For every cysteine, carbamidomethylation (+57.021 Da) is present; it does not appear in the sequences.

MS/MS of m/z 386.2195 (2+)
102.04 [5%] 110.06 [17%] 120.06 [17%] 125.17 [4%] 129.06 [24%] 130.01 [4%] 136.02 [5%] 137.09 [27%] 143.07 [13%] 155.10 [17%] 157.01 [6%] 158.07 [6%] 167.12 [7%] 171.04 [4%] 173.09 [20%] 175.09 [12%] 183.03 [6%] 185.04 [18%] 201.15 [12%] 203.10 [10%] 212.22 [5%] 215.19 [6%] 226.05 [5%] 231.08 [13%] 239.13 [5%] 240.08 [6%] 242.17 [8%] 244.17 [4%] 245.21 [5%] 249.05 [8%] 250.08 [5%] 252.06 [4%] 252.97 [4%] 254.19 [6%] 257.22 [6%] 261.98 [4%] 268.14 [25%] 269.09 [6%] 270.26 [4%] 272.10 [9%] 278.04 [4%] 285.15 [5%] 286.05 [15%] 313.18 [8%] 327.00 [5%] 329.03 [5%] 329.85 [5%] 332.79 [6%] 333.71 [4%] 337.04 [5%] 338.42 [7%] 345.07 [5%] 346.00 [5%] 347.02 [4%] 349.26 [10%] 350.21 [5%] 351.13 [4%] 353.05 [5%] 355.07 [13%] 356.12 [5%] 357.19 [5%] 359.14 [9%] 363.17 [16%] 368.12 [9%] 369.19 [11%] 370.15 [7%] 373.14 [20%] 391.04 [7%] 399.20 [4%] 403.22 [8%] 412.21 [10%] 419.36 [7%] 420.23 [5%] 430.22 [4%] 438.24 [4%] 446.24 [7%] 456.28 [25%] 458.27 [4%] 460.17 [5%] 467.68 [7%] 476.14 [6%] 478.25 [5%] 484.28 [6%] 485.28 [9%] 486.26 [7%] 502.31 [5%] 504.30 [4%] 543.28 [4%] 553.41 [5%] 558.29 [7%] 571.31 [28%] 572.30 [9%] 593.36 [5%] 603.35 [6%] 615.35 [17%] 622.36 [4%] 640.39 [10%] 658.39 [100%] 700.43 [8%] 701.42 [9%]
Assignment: LSDSTLK(+8)
Reliability: 99%
Theoretical neutral mass: 770.4265 Da
Bonds covered: 6 of 6
Residues the ladder does not order: none
Assigned peaks: 658.39 -> y6, 571.31 -> y5, 137.09 -> y1-H2O, 456.28 -> y4, 268.14 -> y2, 173.09 -> a2, 155.10 -> y1, 201.15 -> b2, 369.19 -> y3, 572.30 -> y5 13C, 403.22 -> b4, 504.30 -> b5, 438.24 -> y4-H2O

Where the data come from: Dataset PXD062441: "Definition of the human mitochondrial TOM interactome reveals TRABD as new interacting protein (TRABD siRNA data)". Biological source: Homo sapiens. Recorded for this sample: strain: HEK293 Flp-In T-REx; material: whole cell lysate; medium: SILAC DMEM high glucose with 10% dialyzed FBS; time: 72 h after siRNA transfection; silac mix: TRABD siRNA versus non-targeting siRNA. Cleavage enzyme: trypsin. Fragmentation by HCD; spectra measured on Orbitrap Ascend. The fragment scans are low resolution (about ±0.5 m/z).